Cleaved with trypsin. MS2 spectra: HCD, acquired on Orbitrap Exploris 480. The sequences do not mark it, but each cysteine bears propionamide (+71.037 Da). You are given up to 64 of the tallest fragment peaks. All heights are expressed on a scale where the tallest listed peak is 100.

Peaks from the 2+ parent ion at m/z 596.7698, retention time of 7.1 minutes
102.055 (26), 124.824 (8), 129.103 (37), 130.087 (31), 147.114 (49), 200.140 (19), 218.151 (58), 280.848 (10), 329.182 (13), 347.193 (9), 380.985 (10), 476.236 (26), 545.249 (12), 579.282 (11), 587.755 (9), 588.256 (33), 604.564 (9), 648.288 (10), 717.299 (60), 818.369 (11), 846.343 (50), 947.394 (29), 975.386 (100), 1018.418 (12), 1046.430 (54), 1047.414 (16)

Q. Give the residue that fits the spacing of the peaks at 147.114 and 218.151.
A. The spacing comes out at 71.037. That corresponds to alanine (A), residue mass 71.037.

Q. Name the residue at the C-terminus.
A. K, that is, lysine.

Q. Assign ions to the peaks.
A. b8 at 975.39, b6 at 717.30, y2 at 218.15, b9 at 1046.43, b7 at 846.34, y1 at 147.11, y1-H2O at 129.10, parent-NH3²⁺ at 588.26, y1-NH3 at 130.09, a8 at 947.39, immonium E at 102.06, y4 at 476.24, y2-H2O at 200.14, y3-H2O at 329.18, y9-H2O at 1018.42, b4 at 545.25, y6 at 648.29, parent-H2O²⁺ at 587.76, y3 at 347.19

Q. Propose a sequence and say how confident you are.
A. RMEQGDEEAK
Match confidence: firm, 99%

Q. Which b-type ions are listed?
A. b4, b6, b7, b8 and b9.

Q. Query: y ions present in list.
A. y1, y2, y3, y4 and y6.

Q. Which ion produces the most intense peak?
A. The peak at m/z 975.386 is the ion b8, which here means the first 8 residues (RMEQGDEE), charge 1+.

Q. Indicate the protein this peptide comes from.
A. RNA polymerase sigma factor SigA (rpoD, A0A6N7INM8, Desulfofundulus thermobenzoicus), residues 118 to 127; it is shared, with other genes numbering 1.